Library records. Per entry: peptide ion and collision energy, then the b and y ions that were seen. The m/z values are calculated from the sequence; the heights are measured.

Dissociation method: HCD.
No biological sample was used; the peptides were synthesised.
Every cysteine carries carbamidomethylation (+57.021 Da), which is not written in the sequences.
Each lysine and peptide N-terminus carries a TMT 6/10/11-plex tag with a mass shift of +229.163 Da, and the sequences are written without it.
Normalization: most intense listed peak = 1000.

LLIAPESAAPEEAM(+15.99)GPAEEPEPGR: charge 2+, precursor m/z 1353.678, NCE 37
175.12 = 40 y1+ / 329.19 = 280 y3+ / 343.25 = 610 b1+ / 456.34 = 1000 b2+ /
555.29 = 290 y5+ / 569.42 = 750 b3+ / 640.46 = 550 b4+ / 684.33 = 80 y6+ /
813.37 = 10 y7+ / 866.55 = 40 b6+ / 953.59 = 40 b7+ / 981.46 = 30 y9+ /
1024.62 = 50 b8+ / 1038.49 = 60 y10+ / 1095.66 = 60 b9+

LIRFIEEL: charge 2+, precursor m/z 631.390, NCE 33
132.10 = 160 y1+ / 261.14 = 50 y2+ / 343.25 = 170 b1+ / 380.26 = 120 b4++ /
390.19 = 50 y3+ / 436.80 = 120 b5++ / 456.34 = 90 b2+ / 501.32 = 660 b6++ /
565.84 = 1000 b7++ / 612.44 = 40 b3+ / 806.44 = 50 y6+ / 872.59 = 30 b5+ /
919.52 = 120 y7+ / 1001.63 = 40 b6+ / 1130.68 = 30 b7+

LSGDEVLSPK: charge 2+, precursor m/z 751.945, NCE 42
343.25 = 350 b1+ / 376.28 = 350 y1+ / 430.29 = 150 b2+ / 473.33 = 1000 y2+ /
487.31 = 60 b3+ / 560.36 = 310 y3+ / 602.33 = 760 b4+ / 673.44 = 130 y4+ /
731.38 = 860 b5+ / 772.51 = 40 y5+ / 830.45 = 450 b6+ / 901.56 = 40 y6+ /
943.53 = 220 b7+ / 1030.56 = 100 b8+ / 1073.60 = 20 y8+ / 1160.64 = 30 y9+

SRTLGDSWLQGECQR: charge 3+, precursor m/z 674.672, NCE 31
175.12 = 200 y1+ / 237.16 = 20 b2++ / 287.68 = 40 b3++ / 303.18 = 20 y2+ /
317.20 = 10 b1+ / 389.17 = 20 y6++ / 430.25 = 1000 b6++ / 445.71 = 10 y7++ /
463.21 = 100 y3+ / 473.76 = 110 b7++ / 566.80 = 260 b8++ / 592.25 = 60 y4+ /
623.34 = 330 b9++ / 649.27 = 350 y5+ / 687.37 = 280 b10++ / 715.88 = 60 b11++ /
777.33 = 360 y6+ / 780.40 = 180 b12++ / 859.48 = 60 b6+ / 860.42 = 50 b13++ /
890.41 = 210 y7+ / 924.45 = 110 b14++ / 946.52 = 80 b7+ / 1076.49 = 50 y8+ /
1132.59 = 70 b8+ / 1163.53 = 370 y9+ / 1245.68 = 40 b9+ / 1448.66 = 20 y12+

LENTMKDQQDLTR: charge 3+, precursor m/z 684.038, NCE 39
175.12 = 750 y1+ / 276.17 = 125 y2+ / 343.25 = 312 b1+ / 389.25 = 1000 y3+ /
472.30 = 333 b2+ / 504.28 = 104 y4+ / 586.34 = 208 b3+ / 588.35 = 250 b6++ /
616.84 = 62 y8++ / 632.34 = 83 y5+ / 645.86 = 688 b7++ / 682.36 = 62 y9++ /
687.39 = 208 b4+ / 709.89 = 125 b8++ / 732.89 = 83 y10++ / 760.39 = 646 y6+ /
773.92 = 83 b9++ / 789.91 = 104 y11++ / 818.43 = 104 b5+ / 831.43 = 562 b10++ /
854.43 = 104 y12++ / 875.42 = 104 y7+ / 887.97 = 42 b11++ / 938.50 = 146 b12++

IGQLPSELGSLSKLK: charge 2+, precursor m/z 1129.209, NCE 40
343.25 = 280 b1+ / 376.28 = 260 y1+ / 400.28 = 260 b2+ / 489.36 = 120 y2+ /
528.33 = 1000 b3+ / 641.42 = 360 b4+ / 652.44 = 20 y8++ / 809.00 = 80 y11++ /
825.50 = 30 b6+ / 846.62 = 80 y3+ / 865.55 = 30 y12++ / 933.65 = 170 y4+ /
954.55 = 120 b7+ / 1046.73 = 50 y5+ / 1067.63 = 30 b8+ / 1124.65 = 30 b9+ /
1133.77 = 50 y6+ / 1190.79 = 170 y7+ / 1211.68 = 40 b10+ / 1303.87 = 90 y8+ /
1432.91 = 30 y9+ / 1617.00 = 240 y11+

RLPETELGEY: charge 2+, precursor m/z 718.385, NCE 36
182.08 = 320 y1+ / 311.12 = 20 y2+ / 368.15 = 20 y3+ / 386.27 = 230 b1+ /
413.75 = 110 b5++ / 478.27 = 1000 b6++ / 499.36 = 80 b2+ / 534.82 = 300 b7++ /
563.33 = 530 b8++ / 627.85 = 510 b9++ / 725.45 = 160 b4+ / 826.50 = 80 b5+ /
955.54 = 680 b6+ / 1068.63 = 120 b7+ / 1125.65 = 220 b8+ / 1254.69 = 130 b9+

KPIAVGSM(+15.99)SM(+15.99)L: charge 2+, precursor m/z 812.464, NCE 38
132.10 = 20 y1+ / 279.14 = 280 y2+ / 366.17 = 190 y3+ / 484.34 = 510 b5++ /
512.85 = 400 b6++ / 513.20 = 30 y4+ / 556.37 = 840 b7++ / 587.43 = 1000 b1+ /
629.88 = 300 b8++ / 657.26 = 20 y6+ / 673.40 = 300 b9++ / 684.48 = 40 b2+ /
746.92 = 20 b10++ / 797.56 = 140 b3+ / 868.60 = 250 b4+ / 967.67 = 170 b5+ /
1024.69 = 100 b6+ / 1111.72 = 110 b7+ / 1258.76 = 20 b8+

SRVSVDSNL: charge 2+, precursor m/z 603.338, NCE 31
132.10 = 20 y1+ / 246.14 = 30 y2+ / 330.21 = 10 b4++ / 333.18 = 10 y3+ /
379.74 = 30 b5++ / 437.25 = 1000 b6++ / 473.30 = 20 b2+ / 480.77 = 90 b7++ /
537.79 = 390 b8++ / 758.47 = 20 b5+ / 873.50 = 100 b6+ / 889.47 = 10 y8+ /
960.53 = 50 b7+ / 1074.57 = 50 b8+

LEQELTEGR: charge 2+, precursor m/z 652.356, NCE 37
175.12 = 410 y1+ / 232.14 = 1000 y2+ / 343.25 = 350 b1+ / 361.18 = 80 y3+ /
462.23 = 100 y4+ / 472.30 = 390 b2+ / 575.31 = 310 y5+ / 600.36 = 310 b3+ /
704.36 = 100 y6+ / 729.40 = 810 b4+ / 832.42 = 260 y7+ / 842.48 = 320 b5+ /
943.53 = 170 b6+ / 961.46 = 320 y8+ / 1072.57 = 190 b7+ / 1129.59 = 170 b8+

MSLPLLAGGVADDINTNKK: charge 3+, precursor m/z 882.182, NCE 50
361.21 = 620 b1+ / 367.27 = 10 y2++ / 376.28 = 180 y1+ / 448.24 = 1000 b2+ /
561.33 = 730 b3+ / 658.38 = 110 b4+ / 733.53 = 30 y2+ / 771.46 = 320 b5+ /
788.46 = 10 y10++ / 847.58 = 30 y3+ / 884.55 = 40 b6+ / 948.62 = 20 y4+ /
955.58 = 10 b7+ / 1012.61 = 10 b8+ / 1069.63 = 10 b9+

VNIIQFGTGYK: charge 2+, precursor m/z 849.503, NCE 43
329.24 = 430 b1+ / 376.28 = 290 y1+ / 443.28 = 1000 b2+ / 539.34 = 120 y2+ /
556.37 = 540 b3+ / 596.36 = 180 y3+ / 669.45 = 270 b4+ / 697.41 = 90 y4+ /
754.43 = 210 y5+ / 797.51 = 220 b5+ / 901.50 = 160 y6+ / 944.58 = 40 b6+ /
1001.60 = 20 b7+ / 1029.56 = 80 y7+ / 1142.64 = 50 y8+ / 1159.67 = 20 b9+ /
1369.77 = 10 y10+

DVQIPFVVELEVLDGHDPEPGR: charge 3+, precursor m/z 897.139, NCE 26
175.12 = 40 y1+ / 329.19 = 280 y3+ / 345.20 = 50 b1+ / 432.70 = 170 y8++ /
490.22 = 20 y9++ / 546.76 = 70 y10++ / 555.29 = 930 y5+ / 596.29 = 40 y11++ /
670.32 = 120 y6+ / 685.41 = 490 b4+ / 717.35 = 30 y13++ / 807.37 = 60 y7+ /
864.40 = 160 y8+ / 929.53 = 100 b6+ / 979.42 = 230 y9+ / 1003.00 = 40 y18++ /
1010.55 = 130 b16++ / 1028.60 = 150 b7+ / 1059.55 = 40 y19++ / 1068.06 = 1000 b17++ /
1092.51 = 210 y10+ / 1127.67 = 50 b8+ / 1181.11 = 350 b19++ / 1191.58 = 120 y11+ /
1256.71 = 70 b9+ / 1320.62 = 100 y12+ / 1433.70 = 50 y13+ / 1498.84 = 60 b11+

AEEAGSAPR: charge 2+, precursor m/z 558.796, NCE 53
175.12 = 1000 y1+ / 272.17 = 361 y2+ / 301.21 = 347 b1+ / 343.21 = 139 y3+ /
430.25 = 514 b2+ / 558.30 = 264 y6+ / 559.29 = 639 b3+ / 630.33 = 319 b4+ /
687.35 = 583 b5+ / 774.38 = 208 b6+